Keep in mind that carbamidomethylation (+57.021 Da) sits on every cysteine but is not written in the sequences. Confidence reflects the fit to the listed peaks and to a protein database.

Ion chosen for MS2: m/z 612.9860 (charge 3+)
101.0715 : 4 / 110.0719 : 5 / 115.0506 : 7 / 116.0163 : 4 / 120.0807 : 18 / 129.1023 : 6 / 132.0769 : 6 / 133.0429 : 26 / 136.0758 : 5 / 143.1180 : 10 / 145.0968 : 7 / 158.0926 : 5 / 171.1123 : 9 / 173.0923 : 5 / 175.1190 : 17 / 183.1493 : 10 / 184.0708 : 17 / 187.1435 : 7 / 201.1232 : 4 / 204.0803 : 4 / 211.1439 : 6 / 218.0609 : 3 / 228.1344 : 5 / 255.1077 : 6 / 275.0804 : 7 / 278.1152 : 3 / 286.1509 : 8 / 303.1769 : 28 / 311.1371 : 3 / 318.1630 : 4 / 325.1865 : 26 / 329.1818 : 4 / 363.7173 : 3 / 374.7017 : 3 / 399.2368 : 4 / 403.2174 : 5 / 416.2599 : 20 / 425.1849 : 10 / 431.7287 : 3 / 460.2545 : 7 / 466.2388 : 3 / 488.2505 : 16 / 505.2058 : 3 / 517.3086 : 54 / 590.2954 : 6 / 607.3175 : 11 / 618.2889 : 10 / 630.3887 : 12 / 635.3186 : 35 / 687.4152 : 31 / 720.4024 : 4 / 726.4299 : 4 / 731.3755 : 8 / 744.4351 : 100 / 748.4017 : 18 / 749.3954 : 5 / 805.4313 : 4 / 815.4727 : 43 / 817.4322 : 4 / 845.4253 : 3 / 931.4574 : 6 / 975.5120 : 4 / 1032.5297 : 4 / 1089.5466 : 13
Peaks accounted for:
y1 175.1190
y3 303.1769
y4 416.2599
y5 517.3086
y6 630.3887
y7 687.4152
y8 744.4351
y9 815.4727
y10 975.5120
y11 1032.5297
y12 1089.5466
b2 211.1439
b3 325.1865
b4 488.2505
b5 635.3186
b6 748.4017
b7 805.4313
y1-NH3 158.0926
y3-NH3 286.1509
y4-NH3 399.2368
y8-H2O 726.4299
y8-H2O 2+ 363.7173
b5-NH3 618.2889
b6-NH3 731.3755
b8-NH3 845.4253
a2 183.1493
a4 460.2545
a6 720.4024
GG internal 115.0506
IG-CO internal 143.1180
IG internal 171.1123
GC internal 218.0609
LN internal 228.1344
GGC internal 275.0804
NY internal 278.1152
YF internal 311.1371
GGLT internal 329.1818
NYF internal 425.1849
immonium F 120.0807
immonium C(cam) 133.0429
immonium Y 136.0758
Plausible peptides:
1. PLNYFIGGCAGGLTLGAR: very strong
Calculated mass: 1835.9352 Da; Mass error: +0.5 ppm; Matched intensity: 83%; From protein: NADH dehydrogenase [ubiquinone] 1 alpha subcomplex subunit 11 (Ndufa11, Q9D8B4); Residues: 87-104; Measured neutral mass: 1835.936 Da

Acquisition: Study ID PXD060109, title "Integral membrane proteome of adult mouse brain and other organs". The biological source of the sample is Mus musculus. Label-free quantitative proteomics of integral membrane fractions from brain and other organs of adult wild-type mice, used to compare the abundance of calcium transport systems (PMCA, NCX, SERCA) across tissues. There is one run per tissue. Sample conditions: genotype: wild type; material: heart; extract: integral membrane fraction (carbonate-extracted); time: adult. Protease used: trypsin.